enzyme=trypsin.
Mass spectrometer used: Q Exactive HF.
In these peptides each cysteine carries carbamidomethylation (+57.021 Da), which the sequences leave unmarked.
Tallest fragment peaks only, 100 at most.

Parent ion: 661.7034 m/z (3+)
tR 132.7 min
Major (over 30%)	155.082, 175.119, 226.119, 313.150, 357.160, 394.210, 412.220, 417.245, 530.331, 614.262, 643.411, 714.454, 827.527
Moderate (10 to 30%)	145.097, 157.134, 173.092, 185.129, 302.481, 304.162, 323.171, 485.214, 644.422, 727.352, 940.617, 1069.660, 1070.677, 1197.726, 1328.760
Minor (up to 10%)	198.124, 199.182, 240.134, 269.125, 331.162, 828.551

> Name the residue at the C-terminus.
R = arginine.

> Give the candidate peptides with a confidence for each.
ATASVPQMQELIALLIER [0.99]

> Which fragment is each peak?
175.12  y1
304.16  y2
417.25  y3
530.33  y4
643.41  y5
714.45  y6
827.53  y7
940.62  y8
1069.66  y9
1197.73  y10
1328.76  y11
173.09  b2
331.16  b4
155.08  b2-H2O
226.12  b3-H2O
313.15  b4-H2O
412.22  b5-H2O
145.10  a2
157.13  IA-CO internal
185.13  IA internal
357.16  PQM internal
485.21  PQMQ internal
614.26  PQMQE internal

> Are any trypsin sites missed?
The peptide contains none.